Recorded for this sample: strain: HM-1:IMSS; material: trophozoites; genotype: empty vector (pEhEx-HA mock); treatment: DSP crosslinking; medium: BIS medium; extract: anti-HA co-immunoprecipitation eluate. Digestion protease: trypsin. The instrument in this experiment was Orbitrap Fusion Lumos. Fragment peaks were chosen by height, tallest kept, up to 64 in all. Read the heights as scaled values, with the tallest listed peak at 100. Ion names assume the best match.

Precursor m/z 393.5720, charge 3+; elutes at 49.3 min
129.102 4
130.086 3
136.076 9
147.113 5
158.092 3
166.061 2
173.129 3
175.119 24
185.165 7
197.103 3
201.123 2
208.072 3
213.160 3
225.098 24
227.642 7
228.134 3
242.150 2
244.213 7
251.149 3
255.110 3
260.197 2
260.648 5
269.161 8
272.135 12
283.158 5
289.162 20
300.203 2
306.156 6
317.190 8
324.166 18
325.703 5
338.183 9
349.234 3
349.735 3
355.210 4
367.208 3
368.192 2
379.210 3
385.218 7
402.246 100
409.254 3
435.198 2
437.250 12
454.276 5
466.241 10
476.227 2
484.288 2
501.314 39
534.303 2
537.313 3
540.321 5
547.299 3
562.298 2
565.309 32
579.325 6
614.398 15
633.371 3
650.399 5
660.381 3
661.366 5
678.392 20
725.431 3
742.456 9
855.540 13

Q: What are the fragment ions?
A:
y1 +R 175.119
y2 +N 289.162
y3 +L 402.246
y4 +V 501.314
y5 +L 614.398
y6 +Q 742.456
y7 +L 855.540
y9++ +SH 540.321
b3 +VSH 324.166
b4 +L 437.250
b5 +Q 565.309
b5++ 283.158
b6 +L 678.392
y1-NH3 158.092
y2-NH3 272.135
y3-NH3 385.218
y4-NH3 484.288
y6-NH3 725.431
b3-H2O 306.156
b5-H2O 547.299
b6-H2O 660.381
b6-NH3 661.366
a4 409.254
a5 537.313
a6 650.399
internal LV-CO 185.165
internal SH-CO 197.103
internal LV 213.160
internal SH 225.098
internal LN 228.134
internal LQ 242.150
internal HL 251.149
internal SHL 338.183
internal HLQ 379.210
internal SHLQ 466.241

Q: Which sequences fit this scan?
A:
#1 VSHLQLVLNR (99%)

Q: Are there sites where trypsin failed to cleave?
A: The peptide contains none.

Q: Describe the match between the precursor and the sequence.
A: Using the theoretical m/z of 393.5717, one obtains an error of +0.9 ppm.

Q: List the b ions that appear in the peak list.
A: b3, b4, b5 and b6.

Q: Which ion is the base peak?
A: m/z 402.246 is identified as y3, representing the last 3 residues (LNR), charge 1+.